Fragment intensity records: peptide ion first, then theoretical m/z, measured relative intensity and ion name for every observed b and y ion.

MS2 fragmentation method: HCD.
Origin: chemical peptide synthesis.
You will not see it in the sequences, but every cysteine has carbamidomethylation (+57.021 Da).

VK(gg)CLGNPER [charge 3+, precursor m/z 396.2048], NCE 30
175.119 | 36.0 [y1]
201.111 | 36.0 [y3^2]
251.626 | 4.0 [b3^2]
304.162 | 12.0 [y2]
342.214 | 3.0 [b2]
401.214 | 100.0 [y3]
502.244 | 20.0 [b3]
515.257 | 17.0 [y4]
572.279 | 18.0 [y5]
615.328 | 4.0 [b4]
672.350 | 10.0 [b5]
685.363 | 3.0 [y6]
845.393 | 3.0 [y7]

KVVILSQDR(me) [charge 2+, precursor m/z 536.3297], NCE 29
189.135 | 9.0 [y1]
228.171 | 11.0 [b2]
304.162 | 2.0 [y2]
327.239 | 12.0 [b3]
432.220 | 4.0 [y3]
440.323 | 11.0 [b4]
519.252 | 31.0 [y4]
553.407 | 7.0 [b5]
632.336 | 46.0 [y5]
640.439 | 1.0 [b6]
745.420 | 52.0 [y6]
844.489 | 100.0 [y7]
883.525 | 4.0 [b8]
943.557 | 33.0 [y8]

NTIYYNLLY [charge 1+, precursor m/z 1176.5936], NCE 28
216.098 | 24.0 [b2]
295.165 | 6.0 [y2]
329.182 | 75.0 [b3]
408.249 | 3.0 [y3]
492.245 | 56.0 [b4]
655.309 | 17.0 [b5]
769.352 | 29.0 [b6]
882.436 | 100.0 [b7]
995.520 | 20.0 [b8]

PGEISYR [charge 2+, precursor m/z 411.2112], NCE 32
155.081 | 20.0 [b2]
175.119 | 19.0 [y1]
284.124 | 16.0 [b3]
338.182 | 4.0 [y2]
425.214 | 16.0 [y3]
538.298 | 23.0 [y4]
667.341 | 19.0 [y5]
724.362 | 100.0 [y6]

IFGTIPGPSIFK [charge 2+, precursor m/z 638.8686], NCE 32
147.113 | 1.0 [y1]
261.160 | 17.0 [b2]
294.181 | 3.0 [y2]
318.181 | 5.0 [b3]
373.216 | 10.0 [y7^2]
407.265 | 1.0 [y3]
419.229 | 10.0 [b4]
591.350 | 7.0 [y5]
648.372 | 6.0 [y6]
745.424 | 100.0 [y7]
858.508 | 7.0 [y8]
959.556 | 2.0 [y9]
1016.578 | 22.0 [y10]
1163.646 | 4.0 [y11]

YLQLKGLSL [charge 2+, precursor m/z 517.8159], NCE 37
132.102 | 62.0 [y1]
219.134 | 73.0 [y2]
277.155 | 35.0 [b2]
405.213 | 34.0 [b3]
517.334 | 100.0 [y5]
630.419 | 46.0 [y6]
703.414 | 13.0 [b6]
758.477 | 25.0 [y7]
816.498 | 6.0 [b7]
871.561 | 13.0 [y8]
903.530 | 4.0 [b8]

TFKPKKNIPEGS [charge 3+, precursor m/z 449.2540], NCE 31
106.050 | 100.0 [y1]
163.071 | 73.0 [y2]
249.123 | 10.0 [b2]
292.114 | 4.0 [y3]
377.218 | 11.0 [b3]
389.167 | 38.0 [y4]
422.756 | 4.0 [b7^2]
474.271 | 3.0 [b4]
479.298 | 30.0 [b8^2]
485.272 | 22.0 [y9^2]
527.824 | 7.0 [b9^2]
592.345 | 25.0 [b10^2]
602.366 | 5.0 [b5]
620.856 | 13.0 [b11^2]
744.389 | 5.0 [y7]
957.588 | 13.0 [b8]
969.536 | 7.0 [y9]

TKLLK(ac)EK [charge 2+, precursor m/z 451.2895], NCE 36
147.113 | 51.0 [y1]
230.150 | 36.0 [b2]
276.155 | 29.0 [y2]
343.234 | 20.0 [b3]
400.766 | 11.0 [y6^2]
446.261 | 100.0 [y3]
559.345 | 51.0 [y4]
672.429 | 81.0 [y5]

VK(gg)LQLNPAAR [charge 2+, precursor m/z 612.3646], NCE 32
175.119 | 5.0 [y1]
246.156 | 2.0 [y2]
342.214 | 9.0 [b2]
414.246 | 19.0 [y4]
455.298 | 7.0 [b3]
528.289 | 17.0 [y5]
562.830 | 14.0 [y9^2]
583.356 | 2.0 [b4]
641.373 | 23.0 [y6]
696.440 | 2.0 [b5]
769.432 | 43.0 [y7]
810.483 | 2.0 [b6]
882.516 | 100.0 [y8]
1124.653 | 2.0 [y9]

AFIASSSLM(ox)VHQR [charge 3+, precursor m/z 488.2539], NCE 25
175.119 | 3.0 [y1]
219.113 | 42.0 [b2]
303.178 | 7.0 [y2]
332.197 | 13.0 [b3]
343.674 | 1.0 [y5^2]
400.216 | 3.0 [y6^2]
403.234 | 3.0 [b4]
440.236 | 9.0 [y3]
443.732 | 8.0 [y7^2]
487.248 | 18.0 [y8^2]
530.764 | 56.0 [y9^2]
539.305 | 7.0 [y4]
566.282 | 100.0 [y10^2]
622.824 | 69.0 [y11^2]
686.340 | 7.0 [y5]
696.359 | 3.0 [y12^2]
799.424 | 3.0 [y6]
886.456 | 3.0 [y7]
973.488 | 3.0 [y8]
1060.520 | 4.0 [y9]